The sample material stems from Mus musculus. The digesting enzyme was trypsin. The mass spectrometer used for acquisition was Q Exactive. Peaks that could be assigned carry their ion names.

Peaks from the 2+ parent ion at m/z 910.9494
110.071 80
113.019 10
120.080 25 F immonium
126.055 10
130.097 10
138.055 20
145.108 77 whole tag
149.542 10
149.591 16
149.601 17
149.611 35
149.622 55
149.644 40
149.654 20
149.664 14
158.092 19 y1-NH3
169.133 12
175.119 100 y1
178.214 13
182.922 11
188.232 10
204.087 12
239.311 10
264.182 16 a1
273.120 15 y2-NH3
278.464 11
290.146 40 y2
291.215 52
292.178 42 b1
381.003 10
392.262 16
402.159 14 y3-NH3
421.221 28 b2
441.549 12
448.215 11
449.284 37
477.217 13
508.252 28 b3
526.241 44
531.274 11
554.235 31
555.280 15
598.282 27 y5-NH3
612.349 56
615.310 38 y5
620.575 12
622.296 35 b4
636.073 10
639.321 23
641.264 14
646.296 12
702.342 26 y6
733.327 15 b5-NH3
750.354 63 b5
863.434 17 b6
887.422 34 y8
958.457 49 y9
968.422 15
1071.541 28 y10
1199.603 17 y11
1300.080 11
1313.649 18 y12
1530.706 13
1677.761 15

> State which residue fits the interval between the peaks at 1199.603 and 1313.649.
The observed gap, 114.046, agrees with the residue mass of asparagine (N), 114.043.

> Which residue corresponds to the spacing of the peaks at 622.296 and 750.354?
Observed 128.058, residue mass 128.059, matched to glutamine (Q).

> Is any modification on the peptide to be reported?
Yes. Modification entry: an iTRAQ 4-plex tag on the N-terminus.

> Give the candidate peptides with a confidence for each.
  (itraq4)-FESNQLAANSPVEDR [near certain]